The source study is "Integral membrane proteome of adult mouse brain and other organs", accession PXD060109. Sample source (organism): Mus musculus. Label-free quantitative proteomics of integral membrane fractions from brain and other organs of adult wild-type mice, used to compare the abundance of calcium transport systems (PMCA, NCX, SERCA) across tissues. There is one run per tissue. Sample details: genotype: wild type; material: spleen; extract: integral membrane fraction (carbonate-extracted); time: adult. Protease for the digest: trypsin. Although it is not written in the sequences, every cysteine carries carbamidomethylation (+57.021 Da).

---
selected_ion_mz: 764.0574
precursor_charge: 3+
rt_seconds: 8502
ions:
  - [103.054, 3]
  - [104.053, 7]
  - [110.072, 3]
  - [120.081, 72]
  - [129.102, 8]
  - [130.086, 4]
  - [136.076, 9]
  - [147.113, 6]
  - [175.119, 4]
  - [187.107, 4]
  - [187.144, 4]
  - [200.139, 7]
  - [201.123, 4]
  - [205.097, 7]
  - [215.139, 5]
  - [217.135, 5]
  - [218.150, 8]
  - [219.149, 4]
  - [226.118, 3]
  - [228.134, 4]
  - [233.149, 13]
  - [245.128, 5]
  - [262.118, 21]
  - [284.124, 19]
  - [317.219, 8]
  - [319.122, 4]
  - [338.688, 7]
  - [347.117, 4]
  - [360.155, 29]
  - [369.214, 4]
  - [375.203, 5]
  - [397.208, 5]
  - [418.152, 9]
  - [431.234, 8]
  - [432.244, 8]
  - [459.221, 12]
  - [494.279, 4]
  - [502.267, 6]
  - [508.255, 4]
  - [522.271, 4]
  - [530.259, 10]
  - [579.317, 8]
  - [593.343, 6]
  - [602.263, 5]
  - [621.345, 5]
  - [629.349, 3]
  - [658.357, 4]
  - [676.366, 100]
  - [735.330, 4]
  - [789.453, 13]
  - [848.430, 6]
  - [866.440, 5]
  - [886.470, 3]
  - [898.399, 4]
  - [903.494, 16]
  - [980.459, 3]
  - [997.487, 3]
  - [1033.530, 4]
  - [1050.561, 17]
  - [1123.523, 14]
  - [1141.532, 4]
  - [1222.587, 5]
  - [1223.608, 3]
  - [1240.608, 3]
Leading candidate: FGIGFVSGTMGSVFNIPFDVAK (secure)
PTMs: none; Error: -0.0 ppm; Matched intensity: 78%; Cleavages seen: 16 of 21; Source protein: Mitochondrial 2-oxodicarboxylate carrier (Slc25a21, Q8BZ09); Taxon: Mus musculus
Marked peaks: imm M (104.053), imm F (120.081), y1-H2O (129.102), y1-NH3 (130.086), y1 (147.113), int(VS) (187.107), y2-H2O (200.139), y2-NH3 (201.123), b2 (205.097), int(PF-CO) (217.135), y2 (218.150), int(NI) (228.134), int(PF) (245.128), int(FN) (262.118), y3 (317.219), y6++ (338.688), int(PFD) (360.155), b4 (375.203), y4 (432.244), int(PFDV) (459.221), a5 (494.279), b5 (522.271), int(PFDVA) (530.259), y5 (579.317), a6 (593.343), b6 (621.345), y6-H2O (658.357), y6 (676.366), y7 (789.453), b9-H2O (848.430), b9 (866.440), y8-NH3 (886.470), y8 (903.494), b10 (997.487), y9-NH3 (1033.530), y9 (1050.561), b12-H2O (1123.523), b12 (1141.532), b13-H2O (1222.587), b13 (1240.608)